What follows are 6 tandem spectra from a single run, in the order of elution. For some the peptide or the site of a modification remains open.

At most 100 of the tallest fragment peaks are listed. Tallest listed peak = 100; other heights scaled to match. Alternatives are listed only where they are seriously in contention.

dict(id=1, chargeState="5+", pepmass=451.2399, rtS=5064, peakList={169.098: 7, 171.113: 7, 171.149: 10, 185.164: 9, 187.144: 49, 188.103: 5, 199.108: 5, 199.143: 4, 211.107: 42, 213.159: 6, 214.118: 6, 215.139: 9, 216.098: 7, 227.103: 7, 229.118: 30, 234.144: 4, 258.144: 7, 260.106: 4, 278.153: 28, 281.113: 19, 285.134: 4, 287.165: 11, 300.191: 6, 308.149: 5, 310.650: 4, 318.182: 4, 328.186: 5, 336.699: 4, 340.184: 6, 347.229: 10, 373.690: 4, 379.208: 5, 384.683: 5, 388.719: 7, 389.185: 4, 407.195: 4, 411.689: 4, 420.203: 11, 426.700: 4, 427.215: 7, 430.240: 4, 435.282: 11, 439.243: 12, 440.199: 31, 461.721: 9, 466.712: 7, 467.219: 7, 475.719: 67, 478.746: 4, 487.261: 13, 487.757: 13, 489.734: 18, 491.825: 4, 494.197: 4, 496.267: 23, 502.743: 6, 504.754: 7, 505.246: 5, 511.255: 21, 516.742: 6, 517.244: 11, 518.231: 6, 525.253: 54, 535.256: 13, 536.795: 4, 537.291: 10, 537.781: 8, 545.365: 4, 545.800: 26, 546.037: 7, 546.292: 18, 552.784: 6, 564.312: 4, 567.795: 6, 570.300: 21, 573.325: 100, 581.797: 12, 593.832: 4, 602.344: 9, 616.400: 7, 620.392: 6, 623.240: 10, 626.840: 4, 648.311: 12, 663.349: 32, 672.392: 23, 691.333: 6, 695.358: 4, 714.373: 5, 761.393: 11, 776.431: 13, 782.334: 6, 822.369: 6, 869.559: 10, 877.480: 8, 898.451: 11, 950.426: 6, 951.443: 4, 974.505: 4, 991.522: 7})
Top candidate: APTFHHMQVLVNTVK[Methyl]QEMK
Conf.: 45%
Identified fragments: 475.719 = b8^2, 525.253 = b9^2, 278.153 = y2, 545.800 = y9^2, 496.267 = y8^2, 535.256 = y4, 776.431 = y6, 487.757 = y8-NH3^2, 487.261 = y8-H2O^2, 581.797 = b10^2, 439.243 = y7^2, 517.244 = y4-H2O, 537.291 = y9-NH3^2, 602.344 = y10^2, 877.480 = y7, 991.522 = y8, 169.098 = b2, 388.719 = y6^2, 466.712 = b8-H2O^2, 518.231 = y4-NH3, 950.426 = b8, 822.369 = b7, 691.333 = b6, 516.742 = b9-NH3^2, 389.185 = y3-H2O, 974.505 = y8-NH3, 695.358 = y17^3, 593.832 = y10-NH3^2, 430.240 = y7-H2O^2, 411.689 = b7^2, 407.195 = y3, 536.795 = y9-H2O^2

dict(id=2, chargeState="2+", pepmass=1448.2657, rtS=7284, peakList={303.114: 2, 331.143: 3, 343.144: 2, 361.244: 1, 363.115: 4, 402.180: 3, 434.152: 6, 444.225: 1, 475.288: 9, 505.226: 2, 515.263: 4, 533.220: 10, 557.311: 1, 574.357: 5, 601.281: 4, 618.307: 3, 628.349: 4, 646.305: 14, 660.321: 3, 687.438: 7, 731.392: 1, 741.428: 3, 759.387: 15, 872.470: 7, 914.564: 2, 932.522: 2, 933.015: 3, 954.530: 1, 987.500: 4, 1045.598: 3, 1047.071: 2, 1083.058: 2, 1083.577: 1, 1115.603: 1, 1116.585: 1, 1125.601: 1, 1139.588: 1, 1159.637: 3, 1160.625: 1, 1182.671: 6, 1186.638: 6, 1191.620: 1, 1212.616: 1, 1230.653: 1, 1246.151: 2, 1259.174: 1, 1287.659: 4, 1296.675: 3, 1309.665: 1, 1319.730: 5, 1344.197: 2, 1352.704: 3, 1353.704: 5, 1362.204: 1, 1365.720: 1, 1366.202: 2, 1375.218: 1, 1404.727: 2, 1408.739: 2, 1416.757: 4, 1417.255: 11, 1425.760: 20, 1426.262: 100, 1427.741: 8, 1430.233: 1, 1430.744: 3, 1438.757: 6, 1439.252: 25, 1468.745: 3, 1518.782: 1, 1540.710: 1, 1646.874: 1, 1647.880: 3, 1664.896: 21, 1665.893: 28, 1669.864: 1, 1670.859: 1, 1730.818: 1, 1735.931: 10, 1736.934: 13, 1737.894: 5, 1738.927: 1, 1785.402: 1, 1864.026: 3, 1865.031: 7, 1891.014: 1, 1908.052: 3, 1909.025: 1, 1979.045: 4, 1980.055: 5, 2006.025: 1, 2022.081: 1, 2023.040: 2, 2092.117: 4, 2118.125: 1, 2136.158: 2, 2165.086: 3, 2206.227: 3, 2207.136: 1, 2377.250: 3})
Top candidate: MAC[Carbamidomethyl]AVLLLDKAPTFHHM[Oxidation]QVLVNTVK[Carbamyl]
Conf.: 40%
Identified fragments: 1439.252 = parent-H2O^2, 759.387 = b7, 646.305 = b6, 533.220 = b5, 872.470 = b8, 434.152 = b4, 1186.638 = b11, 1353.704 = b24^2, 987.500 = b9, 363.115 = b3, 402.180 = AC[Carbamidomethyl]AV internal, 331.143 = C[Carbamidomethyl]AV internal, 618.307 = a6, 505.226 = a5, 303.114 = AC[Carbamidomethyl]A internal, 2006.025 = y17-H2O, 1125.601 = y19^2, 731.392 = a7, 1891.014 = y16-H2O, 1116.585 = y19-H2O^2, 1909.025 = y16, 444.225 = C[Carbamidomethyl]AVL internal, 1115.603 = b10

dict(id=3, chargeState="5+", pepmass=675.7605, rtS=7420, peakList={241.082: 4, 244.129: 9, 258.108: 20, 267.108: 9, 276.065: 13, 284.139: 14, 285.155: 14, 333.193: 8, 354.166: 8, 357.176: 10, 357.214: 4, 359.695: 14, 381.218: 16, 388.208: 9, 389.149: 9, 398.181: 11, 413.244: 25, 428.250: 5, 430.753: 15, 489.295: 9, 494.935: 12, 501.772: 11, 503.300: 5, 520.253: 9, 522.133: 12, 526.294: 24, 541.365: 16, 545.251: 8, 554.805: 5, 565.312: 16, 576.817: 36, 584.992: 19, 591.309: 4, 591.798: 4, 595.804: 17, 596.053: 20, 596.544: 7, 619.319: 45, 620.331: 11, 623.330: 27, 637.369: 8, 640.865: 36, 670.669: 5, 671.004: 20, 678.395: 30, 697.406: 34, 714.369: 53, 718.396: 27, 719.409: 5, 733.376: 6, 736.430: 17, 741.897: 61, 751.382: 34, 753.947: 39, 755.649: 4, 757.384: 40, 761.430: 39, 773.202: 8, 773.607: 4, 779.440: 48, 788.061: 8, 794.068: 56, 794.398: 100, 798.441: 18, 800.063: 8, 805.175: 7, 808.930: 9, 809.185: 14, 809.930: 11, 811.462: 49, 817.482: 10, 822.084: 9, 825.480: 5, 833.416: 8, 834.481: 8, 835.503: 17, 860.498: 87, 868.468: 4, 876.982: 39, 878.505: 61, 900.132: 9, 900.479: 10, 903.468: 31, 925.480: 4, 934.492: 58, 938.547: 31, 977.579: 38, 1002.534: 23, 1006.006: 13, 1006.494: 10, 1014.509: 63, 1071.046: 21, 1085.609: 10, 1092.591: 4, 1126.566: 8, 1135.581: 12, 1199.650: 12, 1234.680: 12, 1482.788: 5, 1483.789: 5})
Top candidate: [Carbamyl]-VTLAHLTVVQELC[Carbamidomethyl]DMDLLKTPEHFPIRR
Conf.: 80%
Identified fragments: 860.498 = b8-H2O, 1014.509 = y16^2, 878.505 = b8, 934.492 = y15^2, 714.369 = y17^3, 811.462 = y13^2, 779.440 = b7, 757.384 = y18^3, 876.982 = y14^2, 761.430 = b7-H2O, 753.947 = y12^2, 977.579 = b9, 576.817 = y9^2, 640.865 = y10^2, 697.406 = y11^2, 678.395 = b6, 623.330 = y15^3, 413.244 = y6^2, 526.294 = y8^2, 1071.046 = y17^2, 258.108 = QE internal, 584.992 = y14^3, 541.365 = y4, 565.312 = b5, 381.218 = b7-H2O^2, 430.753 = b8-H2O^2, 276.065 = C[Carbamidomethyl]D internal, 1006.006 = y16-NH3^2, 1234.680 = b11, 1135.581 = y18^2, 522.133 = C[Carbamidomethyl]DMD internal, 357.176 = VQE internal, 244.129 = b2, 389.149 = LC[Carbamidomethyl]D internal, 489.295 = b9^2, 267.108 = EH internal, 1126.566 = y18-H2O^2, 800.063 = y19^3, 825.480 = y6, 428.250 = b4, 868.468 = y14-NH3^2, 925.480 = y15-H2O^2, 357.214 = b3

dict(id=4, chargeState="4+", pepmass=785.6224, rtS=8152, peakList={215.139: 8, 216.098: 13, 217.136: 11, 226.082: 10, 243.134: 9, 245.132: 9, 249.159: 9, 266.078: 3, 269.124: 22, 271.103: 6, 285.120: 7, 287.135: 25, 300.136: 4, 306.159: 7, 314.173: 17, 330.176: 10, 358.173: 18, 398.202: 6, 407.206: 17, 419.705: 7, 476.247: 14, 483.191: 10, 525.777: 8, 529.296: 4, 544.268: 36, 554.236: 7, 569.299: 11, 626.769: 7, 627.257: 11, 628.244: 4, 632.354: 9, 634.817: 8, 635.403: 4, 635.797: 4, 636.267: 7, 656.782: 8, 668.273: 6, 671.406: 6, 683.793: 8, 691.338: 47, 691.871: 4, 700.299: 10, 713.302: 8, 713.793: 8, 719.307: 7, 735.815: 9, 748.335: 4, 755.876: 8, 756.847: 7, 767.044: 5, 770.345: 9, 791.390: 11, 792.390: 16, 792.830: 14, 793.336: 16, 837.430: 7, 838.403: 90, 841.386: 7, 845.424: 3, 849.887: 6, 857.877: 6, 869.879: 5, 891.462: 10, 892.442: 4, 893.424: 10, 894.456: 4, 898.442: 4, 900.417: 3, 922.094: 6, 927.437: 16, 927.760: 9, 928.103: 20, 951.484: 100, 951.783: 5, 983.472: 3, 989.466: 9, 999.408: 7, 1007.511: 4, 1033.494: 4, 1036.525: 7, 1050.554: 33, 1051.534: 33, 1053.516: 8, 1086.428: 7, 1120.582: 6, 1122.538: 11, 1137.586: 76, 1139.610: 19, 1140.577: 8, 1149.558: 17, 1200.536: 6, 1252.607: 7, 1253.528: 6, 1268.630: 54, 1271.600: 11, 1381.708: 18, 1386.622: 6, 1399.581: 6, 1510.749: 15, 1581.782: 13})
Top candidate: ATNASNSGHPTSC[Carbamidomethyl]ASIAELMSVLFFHTMR isolated at M+2
Conf.: 95%
Theoretical neutral mass: 3136.4529 Da; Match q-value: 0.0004; Protein: transketolase (NEMVEDRAFT_v1g162417, A7RT86); Residues: 30-58
Identified fragments: 951.484 = y7, 838.403 = y6, 1137.586 = y9, 1268.630 = y10, 691.338 = y5, 544.268 = y4, 1050.554 = y8, 287.135 = b3, 269.124 = b3-H2O, 1381.708 = y11, 358.173 = b4, 1149.558 = y20^2, 407.206 = y3, 314.173 = IAE internal, 927.437 = y25^3, 1510.749 = y12, 476.247 = y7^2, 1581.782 = y13, 216.098 = TN internal, 217.136 = LM-CO internal, 569.299 = y9^2, 791.390 = y13^2, 891.462 = y15^2, 330.176 = a4, 245.132 = LM internal, 243.134 = EL internal, 634.817 = y10^2, 755.876 = y12^2, 713.302 = b15-H2O^2, 713.793 = b15-NH3^2, 525.777 = y8^2, 215.139 = EL-CO internal, 419.705 = y6^2, 554.236 = b12-H2O^2, 306.159 = y2, 869.879 = b18-H2O^2

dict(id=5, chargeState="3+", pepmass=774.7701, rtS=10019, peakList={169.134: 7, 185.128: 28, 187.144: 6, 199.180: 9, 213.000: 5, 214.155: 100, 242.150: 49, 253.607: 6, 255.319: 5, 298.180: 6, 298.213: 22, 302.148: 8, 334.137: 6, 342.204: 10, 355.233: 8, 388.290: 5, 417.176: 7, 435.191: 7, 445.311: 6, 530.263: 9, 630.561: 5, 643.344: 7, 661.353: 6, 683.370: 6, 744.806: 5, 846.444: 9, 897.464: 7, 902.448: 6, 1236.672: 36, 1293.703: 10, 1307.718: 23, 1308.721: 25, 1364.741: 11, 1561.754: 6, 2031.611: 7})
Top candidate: [Carbamidomethyl]-AILLDAFTIAGSDEVTFILKK
Conf.: 15%
Close rivals: AILLD[Carbamidomethyl]AFTIAGSDEVTFILKK - 5%; AILLDAFTIAGSDEVTFILK[Carbamidomethyl]K - 5%
The site of the modification is ambiguous.
Identified fragments (best match): 214.155 = a2, 242.150 = b2, 1236.672 = y11, 185.128 = IA internal, 1308.721 = y12 iso1, 1307.718 = y12, 342.204 = LLD internal, 355.233 = b3, 334.137 = DAF internal, 388.290 = y3

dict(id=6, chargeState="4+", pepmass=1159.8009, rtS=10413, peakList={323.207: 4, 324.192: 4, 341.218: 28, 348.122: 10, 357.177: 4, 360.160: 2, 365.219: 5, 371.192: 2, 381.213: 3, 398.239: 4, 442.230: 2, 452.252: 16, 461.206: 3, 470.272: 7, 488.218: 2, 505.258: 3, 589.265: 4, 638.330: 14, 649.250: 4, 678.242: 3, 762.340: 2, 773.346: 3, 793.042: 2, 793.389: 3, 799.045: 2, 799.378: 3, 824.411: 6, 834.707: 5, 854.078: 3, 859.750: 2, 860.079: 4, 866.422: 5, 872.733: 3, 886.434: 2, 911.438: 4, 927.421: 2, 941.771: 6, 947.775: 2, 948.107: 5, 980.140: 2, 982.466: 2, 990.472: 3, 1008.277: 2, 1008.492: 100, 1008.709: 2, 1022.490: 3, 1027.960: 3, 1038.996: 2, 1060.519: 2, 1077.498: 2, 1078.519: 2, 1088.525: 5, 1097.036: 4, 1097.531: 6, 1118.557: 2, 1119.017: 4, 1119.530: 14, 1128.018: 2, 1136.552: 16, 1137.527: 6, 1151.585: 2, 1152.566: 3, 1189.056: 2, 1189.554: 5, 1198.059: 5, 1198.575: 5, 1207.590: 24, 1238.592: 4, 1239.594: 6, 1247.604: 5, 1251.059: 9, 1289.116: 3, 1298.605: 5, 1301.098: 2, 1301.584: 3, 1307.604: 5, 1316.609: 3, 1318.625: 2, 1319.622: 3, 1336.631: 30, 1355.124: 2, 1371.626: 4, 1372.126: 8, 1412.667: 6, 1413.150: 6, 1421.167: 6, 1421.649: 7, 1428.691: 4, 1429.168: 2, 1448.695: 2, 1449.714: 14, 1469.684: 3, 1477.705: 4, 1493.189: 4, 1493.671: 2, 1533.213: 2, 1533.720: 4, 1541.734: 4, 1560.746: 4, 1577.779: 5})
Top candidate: QLVPTMC[Carbamidomethyl]GMPLNMH[Carbamidomethyl]LISSMVSDVTMDLQIEAQPSWWSFAK
Conf.: 15%
Close rivals: [Carbamidomethyl]-QLVPTMC[Carbamidomethyl]GMPLNMHLISSMVSDVTMDLQIEAQPSWWSFAK - 10%; QLVPTM[Carbamidomethyl]C[Carbamidomethyl]GMPLNMHLISSMVSDVTMDLQIEAQPSWWSFAK - 5%
The site of the modification is ambiguous.
Identified fragments (best match): 1008.492 = y8, 1336.631 = y11, 341.218 = b3, 1207.590 = y10, 452.252 = y4, 1136.552 = y9, 638.330 = y5, 1449.714 = y12, 1119.530 = y9-NH3, 348.122 = TMD internal, 1372.126 = y24^2, 824.411 = y6, 1577.779 = y13, 365.219 = y3, 911.438 = y7, 1428.691 = y25^2, 357.177 = DLQ internal, 323.207 = b3-H2O, 324.192 = b3-NH3, 1560.746 = y13-NH3, 678.242 = PTMC[Carbamidomethyl]GM internal, 990.472 = y8-H2O, 461.206 = TMDL internal, 1319.622 = y11-H2O iso1, 1318.625 = y11-H2O, 371.192 = QIE internal, 1060.519 = y18-NH3^2, 488.218 = MDLQ internal, 360.160 = MDL internal, 442.230 = QIEA internal, 982.466 = b17-NH3^2

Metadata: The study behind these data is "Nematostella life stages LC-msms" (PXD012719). The sample was prepared from Nematostella vectensis. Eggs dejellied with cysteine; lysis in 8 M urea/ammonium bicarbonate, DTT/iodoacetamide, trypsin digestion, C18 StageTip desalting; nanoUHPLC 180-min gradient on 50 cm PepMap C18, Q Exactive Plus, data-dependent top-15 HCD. The peptides result from digestion with trypsin. Peptide fragmentation: HCD.